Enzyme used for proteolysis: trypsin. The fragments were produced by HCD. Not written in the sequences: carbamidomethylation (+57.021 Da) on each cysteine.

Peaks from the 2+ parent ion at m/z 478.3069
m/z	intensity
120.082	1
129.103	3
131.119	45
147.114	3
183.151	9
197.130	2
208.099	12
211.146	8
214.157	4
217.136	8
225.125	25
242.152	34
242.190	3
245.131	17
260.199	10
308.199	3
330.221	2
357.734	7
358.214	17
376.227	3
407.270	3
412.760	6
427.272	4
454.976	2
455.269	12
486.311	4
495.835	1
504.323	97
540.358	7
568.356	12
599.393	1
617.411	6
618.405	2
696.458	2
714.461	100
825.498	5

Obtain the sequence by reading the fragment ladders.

For precursor m/z 478.3069 and charge 2+: neutral mass 954.599 Da.

The y series is read from the C-terminus and starts from water plus a proton (19.018):
y1 147.114: +128.096 = K
y2 260.199: +113.085 = L/I
y3 407.270: +147.071 = F
y4 504.323: +97.053 = P
y5 617.411: +113.088 = L/I
y6 714.461: +97.050 = P
Last y ion to whole peptide (MH+): 241.15 = a mass that would fit L/I + Q

Putting the steps together: [gap 241.15]PLPFLK. This is not a full sequence. L = Leu or Ile.

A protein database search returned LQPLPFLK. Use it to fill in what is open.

- LQ: calculated 241.143, observed 241.15
Whole peptide: calculated 954.590 Da, measured 954.599.

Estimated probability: 99%
Identified fragments: imm F = 120.082, y1-H2O = 129.103, y1 = 147.114, internal-PL-CO = 183.151, internal-PL = 211.146, a2 = 214.157, internal-PF-CO = 217.136, b2-NH3 = 225.125, b2 = 242.152, y2-H2O = 242.190, internal-PF = 245.131, y2 = 260.199, internal-PLP = 308.199, y6^2+ = 357.734, internal-LPF = 358.214, y3 = 407.270, internal-PLPF = 455.269, y4-H2O = 486.311, y4 = 504.323, internal-PLPFL = 568.356, y5 = 617.411, y6 = 714.461, y7-NH3 = 825.498